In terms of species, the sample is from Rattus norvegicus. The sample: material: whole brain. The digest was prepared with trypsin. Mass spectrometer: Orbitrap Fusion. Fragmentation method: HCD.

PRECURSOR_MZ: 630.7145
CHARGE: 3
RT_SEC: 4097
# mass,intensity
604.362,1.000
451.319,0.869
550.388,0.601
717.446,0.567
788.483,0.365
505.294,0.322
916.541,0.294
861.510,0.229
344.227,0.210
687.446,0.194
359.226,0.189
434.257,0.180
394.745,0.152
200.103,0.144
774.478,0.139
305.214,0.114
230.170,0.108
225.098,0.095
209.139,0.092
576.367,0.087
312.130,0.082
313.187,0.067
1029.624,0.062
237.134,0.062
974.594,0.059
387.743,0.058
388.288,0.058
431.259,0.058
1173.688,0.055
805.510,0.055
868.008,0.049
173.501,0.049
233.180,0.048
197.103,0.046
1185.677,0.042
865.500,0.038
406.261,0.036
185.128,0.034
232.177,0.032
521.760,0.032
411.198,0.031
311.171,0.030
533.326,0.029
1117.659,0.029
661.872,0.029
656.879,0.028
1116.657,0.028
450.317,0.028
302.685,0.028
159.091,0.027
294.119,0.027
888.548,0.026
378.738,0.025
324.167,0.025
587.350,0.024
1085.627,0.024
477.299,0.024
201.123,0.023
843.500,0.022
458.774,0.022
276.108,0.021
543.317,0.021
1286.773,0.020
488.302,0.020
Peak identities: {"y1": 451.319, "y2": 550.388, "y3": 687.446, "y3 2+": 344.227, "y4": 774.478, "y4 2+": 387.743, "y5": 861.510, "y5 2+": 431.259, "y6": 974.594, "y8": 1173.688, "y8 2+": 587.350, "y9": 1286.773, "b1": 434.257, "b2": 505.294, "b3": 604.362, "b4": 717.446, "b5": 788.483, "b6": 916.541, "b7": 1029.624, "b8": 1116.657, "y4-H2O 2+": 378.738, "y5-H2O": 843.500, "y7-NH3": 1085.627, "y7-NH3 2+": 543.317, "b9-H2O": 1185.677, "b10-H2O 2+": 661.872, "a1": 406.261, "a2": 477.299, "a3": 576.367, "a6": 888.548, "int IA": 185.128, "int SH-CO": 197.103, "int AQ": 200.103, "int IS": 201.123, "int HV-CO": 209.139, "int SH": 225.098, "int HV": 237.134, "int SSH-H2O": 294.119, "int SSH": 312.130, "int IAQ": 313.187, "int SHV": 324.167, "int SSHV": 411.198, "tag ion": 305.214, "b8 13C": 1117.659}
Top hit: [+304.2071]-EAVIAQISSHVK[+304.2071]
Estimated confidence: 99%
Molecular formula: C72[13C]14H146N18[15N]4O24; Calculated mass: 1889.1231 Da; Error: -0.8 ppm; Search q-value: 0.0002; Species: Rattus norvegicus; Measured neutral mass: 1889.122 Da; Stretches of unproven order: none